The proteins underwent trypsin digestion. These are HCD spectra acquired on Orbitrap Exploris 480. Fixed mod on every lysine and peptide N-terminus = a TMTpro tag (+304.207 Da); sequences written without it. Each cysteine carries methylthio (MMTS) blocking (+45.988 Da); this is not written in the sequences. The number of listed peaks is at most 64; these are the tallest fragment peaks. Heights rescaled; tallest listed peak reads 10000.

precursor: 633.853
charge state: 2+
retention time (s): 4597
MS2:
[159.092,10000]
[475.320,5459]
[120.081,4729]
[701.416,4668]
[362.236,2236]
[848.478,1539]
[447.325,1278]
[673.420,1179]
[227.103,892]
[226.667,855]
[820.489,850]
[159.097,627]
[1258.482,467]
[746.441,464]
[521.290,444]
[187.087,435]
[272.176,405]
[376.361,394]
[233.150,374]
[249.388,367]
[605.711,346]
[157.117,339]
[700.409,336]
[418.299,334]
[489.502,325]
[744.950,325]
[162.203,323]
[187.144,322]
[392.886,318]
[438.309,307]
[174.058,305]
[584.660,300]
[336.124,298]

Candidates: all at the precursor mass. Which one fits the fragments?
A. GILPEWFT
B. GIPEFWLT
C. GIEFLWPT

The peptide is GIPEFWLT (B).

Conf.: strong, 95%
Ions assigned:
- imm F, 120.081
- imm W, 159.092
- internal-PE, 227.103
- y2, 233.150
- b1, 362.236
- a2, 447.325
- b2, 475.320
- a4, 673.420
- b4, 701.416
- a5, 820.489
- b5, 848.478